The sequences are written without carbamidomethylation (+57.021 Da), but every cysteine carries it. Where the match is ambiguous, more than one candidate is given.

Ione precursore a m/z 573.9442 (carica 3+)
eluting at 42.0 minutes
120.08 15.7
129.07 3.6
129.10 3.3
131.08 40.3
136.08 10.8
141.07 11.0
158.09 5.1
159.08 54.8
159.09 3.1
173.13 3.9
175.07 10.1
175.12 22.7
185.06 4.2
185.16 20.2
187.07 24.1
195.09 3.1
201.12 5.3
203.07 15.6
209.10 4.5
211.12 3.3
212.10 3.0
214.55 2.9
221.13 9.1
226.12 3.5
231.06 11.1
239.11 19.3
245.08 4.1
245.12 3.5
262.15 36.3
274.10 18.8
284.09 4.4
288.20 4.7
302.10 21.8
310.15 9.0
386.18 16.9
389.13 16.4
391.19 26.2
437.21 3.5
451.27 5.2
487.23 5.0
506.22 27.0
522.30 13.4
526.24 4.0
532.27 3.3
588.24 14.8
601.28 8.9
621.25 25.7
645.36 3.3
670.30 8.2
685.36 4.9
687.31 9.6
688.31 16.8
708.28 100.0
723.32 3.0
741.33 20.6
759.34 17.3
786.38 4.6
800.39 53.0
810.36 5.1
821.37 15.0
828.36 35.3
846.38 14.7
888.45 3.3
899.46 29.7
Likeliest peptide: LVTHAYDVLSDDESR (confidence 99%)
Modified residues: none
Molecular formula: C73H114N20O28
Calculated mass: 1718.8111 Da
Mass error: -0.2 ppm
Backbone bonds with an ion: 11 of 14
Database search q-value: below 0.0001
Precursor neutral mass: 1718.811 Da
Residues whose order the peaks leave open: L1-H4
Ions assigned: 136.08 (immonium Y) | 158.09 (y1-NH3) | 173.13 (int. VT-CO) | 175.07 (int. SD-CO) | 175.12 (y1) | 185.06 (int. SD-H2O) | 185.16 (a2) | 201.12 (int. VT) | 203.07 (int. SD) | 209.10 (int. HA) | 211.12 (int. TH-CO) | 231.06 (int. DD) | 239.11 (int. TH) | 245.08 (int. DE) | 245.12 (y2-NH3) | 262.15 (y2) | 310.15 (int. THA) | 391.19 (y3) | 451.27 (b4) | 506.22 (y4) | 522.30 (b5) | 621.25 (y5) | 685.36 (b6) | 708.28 (y6) | 800.39 (b7) | 821.37 (y7) | 899.46 (b8)

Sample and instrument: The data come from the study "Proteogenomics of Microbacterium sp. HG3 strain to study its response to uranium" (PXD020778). The material is from Microbacterium sp. Sample details: strain: HG3. The proteins were cleaved with trypsin. Source instrument: Q Exactive HF.